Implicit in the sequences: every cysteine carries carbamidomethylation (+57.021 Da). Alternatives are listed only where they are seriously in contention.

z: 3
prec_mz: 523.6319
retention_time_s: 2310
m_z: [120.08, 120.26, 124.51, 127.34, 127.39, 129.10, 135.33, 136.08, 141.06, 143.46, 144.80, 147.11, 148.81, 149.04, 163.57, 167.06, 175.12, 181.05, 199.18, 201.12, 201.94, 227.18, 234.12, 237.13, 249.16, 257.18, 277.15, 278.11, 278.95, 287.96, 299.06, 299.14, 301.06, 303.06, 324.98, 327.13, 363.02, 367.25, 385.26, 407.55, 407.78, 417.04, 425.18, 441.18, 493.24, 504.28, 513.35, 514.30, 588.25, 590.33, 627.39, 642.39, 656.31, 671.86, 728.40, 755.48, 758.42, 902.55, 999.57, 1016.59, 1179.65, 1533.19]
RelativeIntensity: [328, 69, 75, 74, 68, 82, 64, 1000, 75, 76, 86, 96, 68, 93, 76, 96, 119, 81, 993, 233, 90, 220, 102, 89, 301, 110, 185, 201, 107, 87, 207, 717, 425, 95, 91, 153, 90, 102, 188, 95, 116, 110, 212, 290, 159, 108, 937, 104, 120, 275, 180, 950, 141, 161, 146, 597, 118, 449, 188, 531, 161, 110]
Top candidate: ILYYNFIEPLRK [99%]
Modifications: none | Molecular formula: C77H117N17O18 | Mass error: -1.5 ppm | Share of listed intensity explained: 70%
Peak assignments:
y1 147.11
y4 513.35
y4(2+) 257.18
y5 642.39
y6 755.48
y7 902.55
y8 1016.59
y9 1179.65
y9(2+) 590.33
y10(2+) 671.86
y11(2+) 728.40
b2 227.18
y1-H2O 129.10
y8-NH3 999.57
a2 199.18
internal LY-CO 249.16
internal LY 277.15
internal YN 278.11
internal YY-CO 299.14
internal YY 327.13
internal PLR 367.25
internal YNF 425.18
internal YYN 441.18
internal YYNF 588.25
F immonium 120.08
Y immonium 136.08

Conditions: Cleavage enzyme: trypsin. The mass spectrometer was Orbitrap Fusion.